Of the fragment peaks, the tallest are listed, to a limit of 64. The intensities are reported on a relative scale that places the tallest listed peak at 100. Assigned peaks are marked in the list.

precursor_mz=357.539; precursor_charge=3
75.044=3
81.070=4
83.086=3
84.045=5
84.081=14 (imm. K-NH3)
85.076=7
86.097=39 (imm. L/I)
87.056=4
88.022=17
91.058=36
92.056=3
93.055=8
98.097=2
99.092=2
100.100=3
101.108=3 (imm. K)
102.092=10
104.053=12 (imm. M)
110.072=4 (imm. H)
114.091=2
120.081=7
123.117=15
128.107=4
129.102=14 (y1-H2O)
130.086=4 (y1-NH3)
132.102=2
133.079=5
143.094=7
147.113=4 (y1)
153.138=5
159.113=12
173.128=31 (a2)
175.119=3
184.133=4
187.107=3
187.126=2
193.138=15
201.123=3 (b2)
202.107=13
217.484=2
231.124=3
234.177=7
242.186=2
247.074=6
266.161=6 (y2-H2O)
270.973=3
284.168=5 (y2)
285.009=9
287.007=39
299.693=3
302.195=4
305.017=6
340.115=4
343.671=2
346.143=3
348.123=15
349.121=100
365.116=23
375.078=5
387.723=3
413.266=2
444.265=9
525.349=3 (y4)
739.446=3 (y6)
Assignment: SIMDVLKHK
Est. probability: 0.99
Modifications: none; Calculated monoisotopic mass: 1069.5954 Da; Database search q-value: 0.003; Organism: Homo sapiens; Measured neutral mass: 1069.595 Da

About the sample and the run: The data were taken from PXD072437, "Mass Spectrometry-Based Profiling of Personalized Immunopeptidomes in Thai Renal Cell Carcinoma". The sample is from Homo sapiens. Tissue pulverised and lysed; HLA class I complexes immunopurified with W6/32 antibody on Protein G; peptides eluted in 10% acetic acid; offline RP-HPLC into 11 pooled fractions; nano LC-MS/MS on Q Exactive, label-free. Conditions of this sample: material: kidney tumour tissue; clinical group: renal cell carcinoma; extract: HLA class I immunopeptides (W6/32 immunoprecipitation); fraction: 3. No protease step here; the peptides were measured undigested. Instrument | Q Exactive HF.